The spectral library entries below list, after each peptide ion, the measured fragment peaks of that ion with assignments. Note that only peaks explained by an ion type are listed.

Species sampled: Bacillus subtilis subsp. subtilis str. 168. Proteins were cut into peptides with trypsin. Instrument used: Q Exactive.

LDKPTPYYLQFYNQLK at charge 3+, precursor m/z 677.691
101.0717:11 = imm(Q)
120.0811:23 = imm(F)
129.1024:27 = y1-H2O
130.0865:9 = y1-NH3
136.0759:100 = imm(Y)
147.1131:12 = y1
229.1183:6 = b2
260.1969:6 = y2
371.2314:7 = y3-NH3
406.1713:6 = YNQ internal
424.1867:8 = PYY internal
502.2996:14 = y4
665.3636:23 = y5
797.4217:5 = b7-H2O
812.4316:28 = y6
815.4352:18 = b7
923.4658:17 = y7-NH3
940.4890:17 = y7
978.4929:18 = b8
ID confidence: very high, 99%

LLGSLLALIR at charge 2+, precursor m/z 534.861
175.1197:9 = y1
199.1807:71 = a2
227.1755:19 = b2
240.1349:4 = LGS-H2O internal
258.1464:3 = LGS internal
284.1985:5 = b3
472.3239:13 = y4
585.4069:12 = y5
698.4900:7 = y6
842.5446:100 = y8
955.6237:6 = y9
ID confidence: very high, 99%